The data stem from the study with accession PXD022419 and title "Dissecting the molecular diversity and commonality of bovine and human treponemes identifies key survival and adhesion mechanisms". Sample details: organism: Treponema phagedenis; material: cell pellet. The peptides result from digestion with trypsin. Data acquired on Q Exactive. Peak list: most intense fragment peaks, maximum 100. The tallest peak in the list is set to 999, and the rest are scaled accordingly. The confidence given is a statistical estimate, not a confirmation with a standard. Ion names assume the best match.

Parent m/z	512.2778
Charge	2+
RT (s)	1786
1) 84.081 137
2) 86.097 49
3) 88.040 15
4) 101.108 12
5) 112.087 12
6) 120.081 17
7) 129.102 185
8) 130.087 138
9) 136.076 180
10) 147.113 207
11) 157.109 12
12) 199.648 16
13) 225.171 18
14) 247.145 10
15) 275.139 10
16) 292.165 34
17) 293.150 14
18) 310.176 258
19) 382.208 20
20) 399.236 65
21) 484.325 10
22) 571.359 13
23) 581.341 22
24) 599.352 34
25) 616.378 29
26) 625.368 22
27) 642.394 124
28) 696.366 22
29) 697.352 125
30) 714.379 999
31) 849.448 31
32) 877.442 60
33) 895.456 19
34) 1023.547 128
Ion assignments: 84.081 -> K-NH3 immonium, 86.097 -> L/I immonium, 88.040 -> D immonium, 101.108 -> K immonium, 112.087 -> R-NH3 immonium, 129.102 -> y1-H2O+, 130.087 -> y1-NH3+, 136.076 -> Y immonium, 147.113 -> y1+, 292.165 -> y2-H2O+, 293.150 -> y2-NH3+, 310.176 -> y2+, 382.208 -> b3-NH3+, 399.236 -> b3+, 571.359 -> a5+, 581.341 -> b5-H2O+, 599.352 -> b5+, 696.366 -> b6-H2O+, 697.352 -> b6-NH3+, 714.379 -> b6+, 849.448 -> a7+, 877.442 -> b7+, 1023.547 -> parent+
First choice: RIELSDYK (confidence 99%)
Formula: C45H74N12O15
Calculated monoisotopic mass: 1022.5397 Da
Matched intensity: 91%
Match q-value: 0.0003
Stretches of unproven order: R1-E3, L4-S5